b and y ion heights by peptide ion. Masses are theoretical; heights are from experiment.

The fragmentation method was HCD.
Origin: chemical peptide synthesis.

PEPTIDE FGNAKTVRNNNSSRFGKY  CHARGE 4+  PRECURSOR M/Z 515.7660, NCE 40
182.081/71 y1
205.097/43 b2
310.176/7 y2
319.140/28 b3
367.198/5 y3
390.177/5 b4
422.719/3 y7++
437.748/2 b8++
448.225/2 y11+++
479.741/2 y8++
514.266/4 y4
514.931/5 y13+++
516.266/3 b14+++
551.791/3 b10++
557.629/13 y14+++
565.289/3 b15+++
581.308/16 y15+++
584.296/11 b16+++
593.784/1 y10++
608.813/4 b11++
619.320/5 b6
619.322/5 y16+++
626.994/8 b17+++
638.329/15 y17+++
670.367/3 y5
671.834/11 y11++
695.845/2 b13++
721.368/23 y12++
757.399/11 y6
771.892/100 y13++
835.940/42 y14++
844.431/11 y7
871.458/28 y15++
875.940/5 b16++
958.474/5 y8
1072.517/3 y9
1186.560/4 y10

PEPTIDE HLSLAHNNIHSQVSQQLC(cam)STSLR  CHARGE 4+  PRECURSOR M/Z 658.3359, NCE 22
362.176/8 y6++
375.235/2 y3
418.718/5 y7++
476.283/3 y4
484.588/5 b13+++
513.599/7 b14+++
556.285/9 b15+++
563.315/15 y5
569.299/2 b10++
598.971/79 b16+++
619.979/3 y16+++
636.666/36 b17+++
657.994/100 y17+++
676.845/2 b12++
690.010/6 b18+++
723.345/40 y6
726.379/9 b13++
769.895/6 b14++
833.924/14 b15++
836.429/17 y7
897.953/32 b16++
954.495/11 b17++
964.488/6 y8

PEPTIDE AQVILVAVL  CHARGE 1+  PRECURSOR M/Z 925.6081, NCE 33
200.103/52 b2
231.170/4 y2
299.171/100 b3
412.255/58 b4
525.340/30 b5
624.408/11 b6
695.445/12 b7

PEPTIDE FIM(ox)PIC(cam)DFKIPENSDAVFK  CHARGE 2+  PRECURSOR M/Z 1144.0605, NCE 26
147.113/2 y1
261.160/3 b2
294.181/21 y2
393.250/4 y3
408.195/35 b3
464.287/18 y4
618.332/5 b5
780.389/4 y7
893.390/14 b7
940.467/77 y16++
947.939/3 b16++
997.474/15 b17++
1006.484/100 y9
1013.984/38 y17++
1070.526/3 y18++
1071.008/3 b18++
1119.568/20 y10
1168.553/6 b9
1247.663/6 y11
1281.637/51 b10
1394.731/14 y12
1669.789/4 y14
1879.926/5 y16

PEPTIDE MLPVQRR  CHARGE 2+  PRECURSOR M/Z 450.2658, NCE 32
175.119/16 y1
245.132/8 b2
279.677/1 y4++
328.204/100 y5++
331.220/1 y2
342.185/1 b3
384.746/15 y6++
441.253/1 b4
459.279/2 y3
558.347/3 y4
569.312/1 b5
655.400/29 y5
725.413/4 b6
768.484/1 y6

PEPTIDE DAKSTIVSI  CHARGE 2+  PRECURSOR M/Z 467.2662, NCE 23
132.102/27 y1
187.071/2 b2
219.134/100 y2
308.669/1 b6++
315.166/2 b3
318.202/7 y3
358.203/3 b7++
401.719/11 b8++
503.246/3 b5
616.330/33 b6
715.398/56 b7
747.461/4 y7
802.430/22 b8

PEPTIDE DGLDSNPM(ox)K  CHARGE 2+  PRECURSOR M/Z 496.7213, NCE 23
147.113/7 y1
173.056/9 b2
286.140/27 b3
294.148/2 y2
391.201/27 y3
401.167/15 b4
410.697/21 y7++
439.208/4 y8++
505.244/11 y4
592.276/33 y5
602.242/3 b6
707.303/100 y6
820.387/8 y7
846.330/3 b8
877.408/1 y8

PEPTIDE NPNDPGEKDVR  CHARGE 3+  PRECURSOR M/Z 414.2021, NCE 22
175.119/2 y1
195.111/1 y3++
212.103/2 b2
259.158/1 y4++
274.187/4 y2
352.190/4 y6++
400.717/100 y7++
441.173/13 b4
458.230/4 y8++
515.252/8 y9++
563.778/10 y10++
703.373/1 y6
800.426/1 y7